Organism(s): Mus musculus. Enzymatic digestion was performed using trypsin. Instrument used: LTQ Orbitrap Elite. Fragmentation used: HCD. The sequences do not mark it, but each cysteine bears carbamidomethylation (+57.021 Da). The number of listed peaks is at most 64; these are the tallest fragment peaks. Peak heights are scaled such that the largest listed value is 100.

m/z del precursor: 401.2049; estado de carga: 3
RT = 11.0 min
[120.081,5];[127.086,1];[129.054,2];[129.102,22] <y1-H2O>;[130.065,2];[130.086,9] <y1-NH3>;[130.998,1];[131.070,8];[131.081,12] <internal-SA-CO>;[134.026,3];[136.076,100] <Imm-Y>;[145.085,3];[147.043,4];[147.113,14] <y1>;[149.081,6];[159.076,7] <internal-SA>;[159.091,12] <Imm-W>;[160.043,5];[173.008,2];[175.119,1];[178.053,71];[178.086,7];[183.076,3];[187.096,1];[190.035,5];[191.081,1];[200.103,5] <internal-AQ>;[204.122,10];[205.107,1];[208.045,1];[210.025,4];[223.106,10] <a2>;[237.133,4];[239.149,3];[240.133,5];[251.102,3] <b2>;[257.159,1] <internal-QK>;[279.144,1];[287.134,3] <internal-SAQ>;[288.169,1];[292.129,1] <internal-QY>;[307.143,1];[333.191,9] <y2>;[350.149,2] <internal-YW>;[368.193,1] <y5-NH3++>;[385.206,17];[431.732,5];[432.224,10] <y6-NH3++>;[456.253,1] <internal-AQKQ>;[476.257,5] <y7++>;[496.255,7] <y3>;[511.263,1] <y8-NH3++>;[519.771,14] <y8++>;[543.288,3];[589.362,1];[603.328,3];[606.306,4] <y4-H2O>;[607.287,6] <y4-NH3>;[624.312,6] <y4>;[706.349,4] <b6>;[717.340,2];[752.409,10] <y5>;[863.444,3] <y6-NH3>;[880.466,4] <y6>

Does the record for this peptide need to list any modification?
The answer is no.

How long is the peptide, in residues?
Length: 9 residues.

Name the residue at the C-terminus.
K (lysine).

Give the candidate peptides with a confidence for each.
YSAQKQYWK, probability 99%

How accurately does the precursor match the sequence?
m/z calculated: 401.2049. Resulting error: +0.1 ppm.

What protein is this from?
Inositol 1,4,5-trisphosphate-gated calcium channel ITPR2 (Itpr2, Q9Z329), residues 66 to 74 (other genes whose proteins hold it: 1).

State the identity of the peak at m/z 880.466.
At m/z 880.466: y6, corresponding to the last 6 residues (QKQYWK), charge 1+.

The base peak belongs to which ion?
Peak at m/z 136.076, assigned Imm-Y: the immonium ion of tyrosine.